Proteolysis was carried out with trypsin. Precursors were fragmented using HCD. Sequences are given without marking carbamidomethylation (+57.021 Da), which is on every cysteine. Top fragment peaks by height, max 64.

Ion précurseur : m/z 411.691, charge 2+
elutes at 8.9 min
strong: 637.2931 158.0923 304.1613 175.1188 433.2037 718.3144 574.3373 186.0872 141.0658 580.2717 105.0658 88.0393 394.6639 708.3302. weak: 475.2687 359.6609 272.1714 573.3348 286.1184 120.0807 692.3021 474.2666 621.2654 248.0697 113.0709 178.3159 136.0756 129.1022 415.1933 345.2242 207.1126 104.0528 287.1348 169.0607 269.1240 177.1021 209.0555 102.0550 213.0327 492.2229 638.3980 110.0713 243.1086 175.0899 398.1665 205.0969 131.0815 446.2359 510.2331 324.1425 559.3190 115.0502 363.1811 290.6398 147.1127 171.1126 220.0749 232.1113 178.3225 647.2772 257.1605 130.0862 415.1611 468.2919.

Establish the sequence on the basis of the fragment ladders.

Precursor m/z 411.691 at 2+ works out to 821.367 Da neutral mass.

Series: y; read from: C-terminus; start: water plus a proton (19.018):
y1 175.1188: +156.1010 = R
y2 304.1613: +129.0425 = E
y3 433.2037: +129.0424 = E
y4 580.2717: +147.0680 = F
y5 637.2931: +57.0214 = G
y6 708.3302: +71.0371 = A
Remaining mass between the last y ion and MH+: 114.04 = N

For the b series, read from the N-terminus and start from a proton (1.007):
b2 186.0872: +185.0799 = a gap, perhaps A + N, or G + Q
b3 243.1086: +57.0214 = G

The sequence assigned to this spectrum is NAGFEER, and its computed mass is 821.367 Da.

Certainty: 0.99
Assignments: 175.1188 [y1+] | 304.1613 [y2+] | 433.2037 [y3+] | 580.2717 [y4+] | 290.6398 [y4++] | 637.2931 [y5+] | 708.3302 [y6+] | 186.0872 [b2+] | 243.1086 [b3+] | 287.1348 [y2-NH3+] | 415.1933 [y3-H2O+] | 169.0607 [b2-NH3+] | 158.0923 [a2+] | 177.1021 [internal-GF-CO] | 205.0969 [internal-GF] | 102.0550 [immonium E] | 120.0807 [immonium F]